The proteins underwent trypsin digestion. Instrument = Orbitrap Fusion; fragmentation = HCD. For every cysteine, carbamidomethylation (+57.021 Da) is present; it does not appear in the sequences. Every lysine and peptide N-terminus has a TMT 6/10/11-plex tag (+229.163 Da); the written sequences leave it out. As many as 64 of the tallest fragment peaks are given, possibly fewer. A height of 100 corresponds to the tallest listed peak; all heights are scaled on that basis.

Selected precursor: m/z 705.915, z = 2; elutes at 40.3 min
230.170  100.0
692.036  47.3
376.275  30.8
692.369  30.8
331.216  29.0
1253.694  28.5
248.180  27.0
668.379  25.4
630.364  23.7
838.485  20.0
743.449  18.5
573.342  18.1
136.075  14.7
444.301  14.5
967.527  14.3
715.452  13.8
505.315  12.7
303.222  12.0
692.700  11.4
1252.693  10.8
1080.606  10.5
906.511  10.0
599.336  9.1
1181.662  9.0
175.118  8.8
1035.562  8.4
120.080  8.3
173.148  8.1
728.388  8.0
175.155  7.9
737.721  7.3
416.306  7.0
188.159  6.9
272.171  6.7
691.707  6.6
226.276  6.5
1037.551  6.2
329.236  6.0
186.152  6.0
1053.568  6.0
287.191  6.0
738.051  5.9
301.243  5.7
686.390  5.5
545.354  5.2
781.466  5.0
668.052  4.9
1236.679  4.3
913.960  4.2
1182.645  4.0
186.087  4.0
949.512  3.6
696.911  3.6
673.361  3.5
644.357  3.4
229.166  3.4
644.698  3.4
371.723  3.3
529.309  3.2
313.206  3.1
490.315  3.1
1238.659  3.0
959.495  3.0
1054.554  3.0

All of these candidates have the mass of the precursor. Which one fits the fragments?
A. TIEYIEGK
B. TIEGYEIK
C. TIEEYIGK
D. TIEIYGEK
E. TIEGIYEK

E
The counts of b and y ions that match are 8 for A, 10 for B, 8 for C, 10 for D and 14 for E.

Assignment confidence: confident, 99%
Peak labels: 376.275 is y1, 505.315 is y2, 668.379 is y3, 781.466 is y4, 838.485 is y5, 967.527 is y6, 1080.606 is y7, 331.216 is b1, 444.301 is b2, 573.342 is b3, 630.364 is b4, 743.449 is b5, 906.511 is b6, 1035.562 is b7, 949.512 is y6-H2O, 303.222 is a1, 416.306 is a2, 545.354 is a3, 715.452 is a5, 696.911 is precursor-H2O++, 136.075 is Imm-Y, 230.170 is intact tag